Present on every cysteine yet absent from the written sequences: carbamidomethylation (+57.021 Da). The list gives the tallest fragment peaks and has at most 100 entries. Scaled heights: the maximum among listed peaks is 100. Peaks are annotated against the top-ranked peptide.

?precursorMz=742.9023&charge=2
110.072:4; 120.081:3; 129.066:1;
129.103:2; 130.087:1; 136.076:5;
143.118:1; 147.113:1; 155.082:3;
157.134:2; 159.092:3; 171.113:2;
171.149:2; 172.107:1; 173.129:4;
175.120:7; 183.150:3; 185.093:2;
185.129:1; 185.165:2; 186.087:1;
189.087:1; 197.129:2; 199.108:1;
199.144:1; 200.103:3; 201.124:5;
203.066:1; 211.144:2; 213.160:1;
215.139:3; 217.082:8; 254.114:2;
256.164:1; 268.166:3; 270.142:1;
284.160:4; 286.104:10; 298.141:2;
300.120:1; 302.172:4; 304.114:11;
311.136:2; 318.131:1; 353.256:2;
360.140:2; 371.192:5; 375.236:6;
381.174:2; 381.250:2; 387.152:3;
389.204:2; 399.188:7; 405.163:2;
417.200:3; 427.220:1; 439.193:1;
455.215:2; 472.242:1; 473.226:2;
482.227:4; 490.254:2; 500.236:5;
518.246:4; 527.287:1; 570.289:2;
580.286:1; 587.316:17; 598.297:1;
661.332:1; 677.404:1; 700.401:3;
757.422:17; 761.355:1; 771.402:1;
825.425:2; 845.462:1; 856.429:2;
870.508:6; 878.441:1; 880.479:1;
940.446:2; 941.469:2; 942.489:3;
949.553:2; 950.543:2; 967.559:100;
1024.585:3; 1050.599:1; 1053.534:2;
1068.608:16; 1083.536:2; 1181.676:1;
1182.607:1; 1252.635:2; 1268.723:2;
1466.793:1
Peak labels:
175.12  y1 +R
375.24  y3 +TV
587.32  y5 +PD
700.40  y6 +L
757.42  y7 +G
870.51  y8 +L
967.56  y9 +P
1068.61  y10 +T
1268.72  y12 +SL
217.08  b2 +TD
304.11  b3 +S
417.20  b4 +L
518.25  b5 +T
570.29  y5-NH3
949.55  y9-H2O
1050.60  y10-H2O
286.10  b3-H2O
399.19  b4-H2O
500.24  b5-H2O
880.48  b9-H2O
189.09  a2
389.20  a4
490.25  a5
143.12  LG-CO internal
171.11  LG internal
173.13  SL-CO internal
183.15  PL-CO internal
197.13  LT-H2O internal
199.11  TP internal
201.12  SL internal
203.07  DS internal
211.14  PL internal
215.14  LT internal
268.17  PLG internal
284.16  SLT-H2O internal
302.17  SLT internal
381.25  PLGL internal
427.22  LPDT internal
Possible identities: {"TDSLTPLGLPDTVR": "almost certain"}
Modified residues: none | Molecular formula: C64H109N17O23 | Monoisotopic mass: 1483.7882 Da | Share of listed intensity explained: 71% | Bonds covered: 10 of 13 | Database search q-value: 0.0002 | Organism: Streptomyces rimosus | Residues whose order the peaks leave open: T1-D2, P10-D11, T12-V13

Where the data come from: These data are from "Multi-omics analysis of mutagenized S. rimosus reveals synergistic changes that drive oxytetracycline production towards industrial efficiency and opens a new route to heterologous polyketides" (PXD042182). Sample origin: Streptomyces rimosus subsp. rimosus. Experimental condition: material: cells. Digestion was done with trypsin. The measurements were made on Q Exactive HF. These are deconvoluted peaks, so an ion of higher charge, the precursor included, can appear at its 1+ m/z.